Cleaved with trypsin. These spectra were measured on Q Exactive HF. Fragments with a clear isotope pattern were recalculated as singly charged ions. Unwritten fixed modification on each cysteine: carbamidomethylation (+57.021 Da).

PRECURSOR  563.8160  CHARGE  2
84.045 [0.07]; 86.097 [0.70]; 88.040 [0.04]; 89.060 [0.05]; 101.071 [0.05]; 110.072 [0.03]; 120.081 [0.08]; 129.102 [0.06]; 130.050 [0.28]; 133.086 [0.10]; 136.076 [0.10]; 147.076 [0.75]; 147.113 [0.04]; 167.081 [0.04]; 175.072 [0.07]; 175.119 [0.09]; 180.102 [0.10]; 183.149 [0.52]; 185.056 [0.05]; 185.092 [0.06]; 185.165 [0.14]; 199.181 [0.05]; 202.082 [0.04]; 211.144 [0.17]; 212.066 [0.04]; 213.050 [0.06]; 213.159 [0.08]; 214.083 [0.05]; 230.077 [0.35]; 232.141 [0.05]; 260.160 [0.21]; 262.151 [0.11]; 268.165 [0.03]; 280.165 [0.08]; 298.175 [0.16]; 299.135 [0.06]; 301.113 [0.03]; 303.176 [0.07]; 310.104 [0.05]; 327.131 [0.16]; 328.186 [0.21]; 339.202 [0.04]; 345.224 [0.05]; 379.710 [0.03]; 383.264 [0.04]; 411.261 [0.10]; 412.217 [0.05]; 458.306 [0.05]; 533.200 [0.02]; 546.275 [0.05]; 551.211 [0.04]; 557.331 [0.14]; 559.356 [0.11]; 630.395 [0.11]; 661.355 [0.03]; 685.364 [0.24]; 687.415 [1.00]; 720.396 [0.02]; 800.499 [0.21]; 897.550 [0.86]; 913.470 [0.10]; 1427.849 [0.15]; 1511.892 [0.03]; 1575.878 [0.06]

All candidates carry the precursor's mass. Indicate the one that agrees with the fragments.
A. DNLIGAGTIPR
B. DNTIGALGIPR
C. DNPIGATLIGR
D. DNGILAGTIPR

It is C, DNPIGATLIGR. Matched fragment ions of the b and y series: 3 for A, 4 for B, 11 for C and 3 for D.

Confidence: firm, 99%
Explained peaks: y1 = 175.119, y2 = 232.141, y3 = 345.224, y4 = 458.306, y5 = 559.356, y6 = 630.395, y7 = 687.415, y8 = 800.499, y9 = 897.550, b2 = 230.077, b3 = 327.131, b2-18 = 212.066, b2-17 = 213.050, b3-17 = 310.104, a1 = 88.040, a2 = 202.082, a3 = 299.135, internal-PI-28 = 183.149, internal-PI = 211.144, internal-PIG = 268.165, internal-PIGA = 339.202, imm. L/I = 86.097